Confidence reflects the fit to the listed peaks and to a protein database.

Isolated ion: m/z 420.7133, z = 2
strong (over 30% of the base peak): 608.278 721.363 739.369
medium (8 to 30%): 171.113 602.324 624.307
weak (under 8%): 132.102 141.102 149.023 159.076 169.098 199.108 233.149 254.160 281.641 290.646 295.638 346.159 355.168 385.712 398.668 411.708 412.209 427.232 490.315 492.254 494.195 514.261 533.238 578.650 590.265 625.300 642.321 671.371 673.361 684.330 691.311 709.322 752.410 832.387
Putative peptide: TPQSHGTL (99%)
Chemical formula: C35H57N11O13
Monoisotopic mass: 839.4137 Da
Error: -2.0 ppm
Matched intensity: 74%
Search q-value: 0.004
Protein match: Protein PRRC2C (PRRC2C, Q9Y520)
Protein positions: 1980-1987
Species: Homo sapiens
Measured neutral mass: 839.412 Da
Fragment ions:
ion	m/z
y7	739.369
y7-H2O	721.363
b6	608.278
y6-H2O	624.307
a2	171.113
y6	642.321
y1	132.102
y2	233.149
y4	427.232
b2	199.108
GT internal	159.076
b7^2	355.168
y5	514.261
b6-H2O	590.265
b7-H2O^2	346.159
b7	709.322
b7-H2O	691.311
b6-H2O^2	295.638
precursor-H2O^2	411.708

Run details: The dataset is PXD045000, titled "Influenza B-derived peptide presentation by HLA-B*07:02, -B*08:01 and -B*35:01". Species sampled: Homo sapiens. Sample conditions: strain: C1R.B*07:02; material: B-lymphoblastoid cells; genotype: transfected with HLA-B*07:02; treatment: uninfected; extract: HLA class I peptides immunopurified with W6/32 antibody; fraction: pool 5. Enzyme: none (no digestion step). The experiment used Q Exactive as its mass spectrometer.